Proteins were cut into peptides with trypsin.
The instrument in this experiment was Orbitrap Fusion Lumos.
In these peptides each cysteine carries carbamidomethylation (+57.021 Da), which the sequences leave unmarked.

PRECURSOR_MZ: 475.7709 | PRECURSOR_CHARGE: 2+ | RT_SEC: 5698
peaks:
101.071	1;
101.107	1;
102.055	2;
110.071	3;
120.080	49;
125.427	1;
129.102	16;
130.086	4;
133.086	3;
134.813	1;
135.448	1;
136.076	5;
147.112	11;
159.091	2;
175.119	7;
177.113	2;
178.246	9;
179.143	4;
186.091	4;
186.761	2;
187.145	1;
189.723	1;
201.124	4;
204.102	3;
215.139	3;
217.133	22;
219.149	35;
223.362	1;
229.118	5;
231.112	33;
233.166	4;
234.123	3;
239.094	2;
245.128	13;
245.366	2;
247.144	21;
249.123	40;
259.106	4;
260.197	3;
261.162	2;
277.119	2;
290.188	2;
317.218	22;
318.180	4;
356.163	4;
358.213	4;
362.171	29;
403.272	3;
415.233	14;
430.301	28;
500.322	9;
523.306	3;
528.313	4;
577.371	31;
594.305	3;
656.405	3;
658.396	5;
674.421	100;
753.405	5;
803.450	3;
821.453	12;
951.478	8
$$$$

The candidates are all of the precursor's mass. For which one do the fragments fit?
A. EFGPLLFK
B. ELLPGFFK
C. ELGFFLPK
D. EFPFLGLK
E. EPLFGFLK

D, i.e. EFPFLGLK.

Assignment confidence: confident, 99%
Fragment annotation:
- 101.107: immonium K
- 102.055: a1
- 120.080: immonium F
- 129.102: y1-H2O
- 130.086: y1-NH3
- 147.112: y1
- 217.133: int. FP-CO
- 245.128: int. FP
- 249.123: a2
- 259.106: b2-H2O
- 260.197: y2
- 277.119: b2
- 317.218: y3
- 318.180: int. FLG
- 356.163: b3-H2O
- 358.213: int. PFL
- 415.233: int. PFLG
- 430.301: y4
- 577.371: y5
- 674.421: y6